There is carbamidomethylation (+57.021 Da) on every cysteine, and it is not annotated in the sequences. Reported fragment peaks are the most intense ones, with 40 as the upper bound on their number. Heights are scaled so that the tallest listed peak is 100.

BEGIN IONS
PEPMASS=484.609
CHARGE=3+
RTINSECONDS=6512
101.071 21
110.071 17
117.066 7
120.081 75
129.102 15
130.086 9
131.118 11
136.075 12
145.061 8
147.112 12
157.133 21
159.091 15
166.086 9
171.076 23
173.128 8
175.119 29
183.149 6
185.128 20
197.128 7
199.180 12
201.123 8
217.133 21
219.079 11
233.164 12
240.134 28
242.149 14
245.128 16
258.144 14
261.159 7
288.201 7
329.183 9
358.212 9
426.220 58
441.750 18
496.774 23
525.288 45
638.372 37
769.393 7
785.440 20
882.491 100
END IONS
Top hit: GSLALQPFLVGGHR
Estimated confidence: high
Molecular formula: C66H106N20O17
Matched intensity: 78%
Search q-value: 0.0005
Measured neutral mass: 1450.805 Da
Stretches of unproven order: G1-S2, L5-Q6, G11-H13
Fragment assignments: 882.49: y8; 120.08: imm(F); 426.22: y4; 525.29: y5; 638.37: y6; 175.12: y1; 240.13: b3-H2O; 217.13: int. PF-CO; 157.13: int. LA-CO; 101.07: imm(Q); 785.44: y7; 185.13: int. LA; 441.75: y8 2+; 110.07: imm(H); 245.13: int. PF; 242.15: int. LQ; 258.14: b3; 233.16: int. FL-CO; 329.18: b4; 358.21: int. PFL; 173.13: int. SL-CO; 145.06: b2; 201.12: int. SL; 261.16: int. FL; 117.07: a2

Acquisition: Species sampled: Mus musculus. Experimental condition: genotype: wild type. The protease used was trypsin. Peptides were fragmented with HCD and the spectra were recorded on Q Exactive Plus.